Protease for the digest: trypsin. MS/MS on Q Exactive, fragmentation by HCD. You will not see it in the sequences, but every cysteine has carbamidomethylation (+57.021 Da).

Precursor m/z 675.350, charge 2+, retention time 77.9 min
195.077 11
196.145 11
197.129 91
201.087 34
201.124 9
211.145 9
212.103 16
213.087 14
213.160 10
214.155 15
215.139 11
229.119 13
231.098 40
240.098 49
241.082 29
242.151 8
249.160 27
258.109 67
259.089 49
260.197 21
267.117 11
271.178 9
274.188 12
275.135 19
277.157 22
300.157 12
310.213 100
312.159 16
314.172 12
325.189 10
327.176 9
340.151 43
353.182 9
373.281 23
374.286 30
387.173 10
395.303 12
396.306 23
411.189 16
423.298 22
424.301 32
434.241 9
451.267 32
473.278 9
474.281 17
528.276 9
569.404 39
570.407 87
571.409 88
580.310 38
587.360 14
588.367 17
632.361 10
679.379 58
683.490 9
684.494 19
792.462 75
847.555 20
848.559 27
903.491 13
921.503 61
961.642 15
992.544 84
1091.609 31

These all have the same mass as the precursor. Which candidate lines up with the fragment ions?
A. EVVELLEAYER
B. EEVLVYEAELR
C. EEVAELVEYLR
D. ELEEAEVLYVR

Option: C; peptide: EEVAELVEYLR.

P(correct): 0.99
Peak assignments:
451.267 y3
580.310 y4
679.379 y5
792.462 y6
921.503 y7
992.544 y8
1091.609 y9
259.089 b2
271.178 y2-NH3
434.241 y3-NH3
903.491 y7-H2O
241.082 b2-H2O
340.151 b3-H2O
411.189 b4-H2O
231.098 a2
300.157 int. EVA
314.172 int. AEL